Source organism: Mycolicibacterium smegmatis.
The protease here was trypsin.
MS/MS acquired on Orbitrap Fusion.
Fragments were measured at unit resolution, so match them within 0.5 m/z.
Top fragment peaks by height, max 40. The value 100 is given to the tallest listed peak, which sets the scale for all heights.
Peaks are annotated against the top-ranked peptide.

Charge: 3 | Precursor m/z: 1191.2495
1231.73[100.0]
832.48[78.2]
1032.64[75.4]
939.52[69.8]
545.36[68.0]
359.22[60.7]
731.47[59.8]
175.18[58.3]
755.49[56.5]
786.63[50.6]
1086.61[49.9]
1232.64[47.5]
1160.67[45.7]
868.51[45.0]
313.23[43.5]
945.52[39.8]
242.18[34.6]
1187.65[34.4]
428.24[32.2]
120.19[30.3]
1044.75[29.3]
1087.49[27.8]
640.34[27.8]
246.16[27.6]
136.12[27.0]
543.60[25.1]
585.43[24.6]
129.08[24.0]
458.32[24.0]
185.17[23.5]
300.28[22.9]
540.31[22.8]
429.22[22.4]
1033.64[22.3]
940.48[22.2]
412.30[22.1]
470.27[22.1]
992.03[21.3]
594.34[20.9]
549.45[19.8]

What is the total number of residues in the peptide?
It has 33 residues.

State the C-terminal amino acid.
Arginine, i.e. R.

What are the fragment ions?
y11: 1231.73
y7: 832.48
y9: 1032.64
b9: 939.52
y5: 545.36
y3: 359.22
y6: 731.47
y1: 175.18
b7: 755.49
y15(2+): 786.63
b10: 1086.61
y11 M+1: 1232.64
y10: 1160.67
b8: 868.51
y8: 945.52
b11: 1187.65
b4: 428.24
immonium F: 120.19
b10 M+1: 1087.49
b6: 640.34
y2: 246.16
immonium Y: 136.12
b11-H2O(2+): 585.43
y4: 458.32
y9 M+1: 1033.64
b9 M+1: 940.48
b9(2+): 470.27
b18-H2O(2+): 992.03
b11(2+): 594.34

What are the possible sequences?
* ASLRPDDIAFTFTDYDGDPSGVAQSLTWSVLAR (prob. 99%)

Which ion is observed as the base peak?
Assignment for m/z 1231.73: y11, i.e. the last 11 residues (AQSLTWSVLAR), charge 1+.

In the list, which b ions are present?
b4, b6, b7, b8, b9, b10 and b11.

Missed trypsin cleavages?
There are none.

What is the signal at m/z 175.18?
The ion observed at m/z 175.18 is y1. It represents the last residue (R), charge 1+.